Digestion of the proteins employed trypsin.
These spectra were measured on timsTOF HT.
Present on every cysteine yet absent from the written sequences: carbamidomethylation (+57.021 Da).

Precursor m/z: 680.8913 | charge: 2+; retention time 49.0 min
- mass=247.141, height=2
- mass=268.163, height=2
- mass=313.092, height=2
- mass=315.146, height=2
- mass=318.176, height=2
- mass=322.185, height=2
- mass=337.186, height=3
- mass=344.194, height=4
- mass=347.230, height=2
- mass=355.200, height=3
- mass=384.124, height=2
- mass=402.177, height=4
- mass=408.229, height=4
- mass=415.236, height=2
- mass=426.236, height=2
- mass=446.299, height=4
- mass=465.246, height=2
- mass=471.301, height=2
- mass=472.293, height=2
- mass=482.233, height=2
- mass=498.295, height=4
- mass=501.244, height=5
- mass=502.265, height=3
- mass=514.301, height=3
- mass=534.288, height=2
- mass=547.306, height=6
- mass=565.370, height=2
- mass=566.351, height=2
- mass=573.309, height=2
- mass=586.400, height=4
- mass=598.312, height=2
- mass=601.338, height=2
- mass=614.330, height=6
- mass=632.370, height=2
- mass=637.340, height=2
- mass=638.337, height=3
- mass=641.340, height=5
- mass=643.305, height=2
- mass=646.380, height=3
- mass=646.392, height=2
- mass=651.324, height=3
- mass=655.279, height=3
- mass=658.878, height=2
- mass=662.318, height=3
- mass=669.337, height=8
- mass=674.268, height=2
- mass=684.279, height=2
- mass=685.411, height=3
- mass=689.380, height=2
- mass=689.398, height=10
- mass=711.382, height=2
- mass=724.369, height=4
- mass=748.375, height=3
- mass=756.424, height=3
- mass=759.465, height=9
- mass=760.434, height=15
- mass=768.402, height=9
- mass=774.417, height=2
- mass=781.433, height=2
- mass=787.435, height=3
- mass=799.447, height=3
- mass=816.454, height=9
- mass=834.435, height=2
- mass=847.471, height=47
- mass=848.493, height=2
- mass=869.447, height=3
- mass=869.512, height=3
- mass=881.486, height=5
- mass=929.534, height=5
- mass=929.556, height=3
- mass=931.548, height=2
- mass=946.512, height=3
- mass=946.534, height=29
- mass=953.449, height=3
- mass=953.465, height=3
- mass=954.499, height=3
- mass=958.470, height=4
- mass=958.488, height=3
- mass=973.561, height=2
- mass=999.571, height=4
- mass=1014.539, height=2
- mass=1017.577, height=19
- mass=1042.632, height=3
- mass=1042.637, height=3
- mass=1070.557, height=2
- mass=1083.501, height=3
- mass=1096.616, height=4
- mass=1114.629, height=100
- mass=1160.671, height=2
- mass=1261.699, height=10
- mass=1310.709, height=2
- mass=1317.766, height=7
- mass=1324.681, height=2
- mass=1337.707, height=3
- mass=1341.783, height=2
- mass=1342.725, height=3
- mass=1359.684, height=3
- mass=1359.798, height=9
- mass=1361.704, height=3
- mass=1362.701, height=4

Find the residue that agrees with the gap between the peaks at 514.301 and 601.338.
It works out to 87.037, which fits serine (S) (residue mass 87.032).

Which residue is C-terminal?
Lysine (K)

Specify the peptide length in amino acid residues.
Number of residues: 13.

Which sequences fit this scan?
VFPAVSAGWVISK
Estimated confidence: high

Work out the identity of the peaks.
347.230 is y3 +ISK, 446.299 is y4 +V, 632.370 is y5 +W, 689.398 is y6 +G, 760.434 is y7 +A, 847.471 is y8 +S, 946.534 is y9 +V, 1017.577 is y10 +A, 1114.629 is y11 +P, 1261.699 is y12 +F, 247.141 is b2 +VF, 344.194 is b3 +P, 415.236 is b4 +A, 514.301 is b5 +V, 601.338 is b6 +S, 1014.539 is b10, 999.571 is y10-H2O, 1096.616 is y11-H2O, 711.382 is b8-H2O, 315.146 is internal AGW, 355.200 is internal PAVS, 402.177 is internal SAGW, 426.236 is internal PAVSA